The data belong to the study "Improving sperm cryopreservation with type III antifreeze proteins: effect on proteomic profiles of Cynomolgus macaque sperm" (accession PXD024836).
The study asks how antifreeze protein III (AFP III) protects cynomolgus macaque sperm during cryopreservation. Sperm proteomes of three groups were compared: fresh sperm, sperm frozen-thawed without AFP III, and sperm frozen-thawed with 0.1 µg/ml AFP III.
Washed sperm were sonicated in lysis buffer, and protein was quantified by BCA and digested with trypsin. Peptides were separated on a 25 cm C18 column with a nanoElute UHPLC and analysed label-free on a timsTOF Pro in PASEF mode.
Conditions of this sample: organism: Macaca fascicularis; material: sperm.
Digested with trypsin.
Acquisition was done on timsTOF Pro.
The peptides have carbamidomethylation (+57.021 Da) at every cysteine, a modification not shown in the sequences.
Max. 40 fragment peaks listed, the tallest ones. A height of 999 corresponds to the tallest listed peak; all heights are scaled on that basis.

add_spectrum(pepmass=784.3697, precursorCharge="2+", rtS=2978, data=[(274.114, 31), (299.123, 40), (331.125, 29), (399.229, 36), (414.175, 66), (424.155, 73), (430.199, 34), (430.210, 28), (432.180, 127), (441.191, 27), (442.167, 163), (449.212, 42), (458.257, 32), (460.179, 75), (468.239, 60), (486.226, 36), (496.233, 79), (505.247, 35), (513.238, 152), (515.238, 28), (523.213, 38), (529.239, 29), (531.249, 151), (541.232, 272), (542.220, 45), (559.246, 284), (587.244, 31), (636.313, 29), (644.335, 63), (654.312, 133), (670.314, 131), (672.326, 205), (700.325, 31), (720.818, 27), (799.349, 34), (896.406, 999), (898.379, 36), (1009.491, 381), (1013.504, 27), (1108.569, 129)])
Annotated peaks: SW internal at 274.114 | a4 at 432.180 | b4-H2O at 442.167 | b4 at 460.179 | y8^2 at 505.247 | a5 at 531.249 | b5-H2O at 541.232 | b5 at 559.246 | PESCL internal at 587.244 | a6 at 644.335 | b6-H2O at 654.312 | y5 at 670.314 | b6 at 672.326 | y6 at 799.349 | y7 at 896.406 | y8 at 1009.491 | y9 at 1108.569
Assignment: EGSWVIPESCLYK
Certainty: 0.90
Other possibilities: n/a
Elemental formula: C71H106N16O22S; Monoisotopic mass: 1566.7388 Da; Cleavages seen: 5 of 12; Measured neutral mass: 1566.725 Da; Order not fixed by the main ion series: E1-W4, S9-K13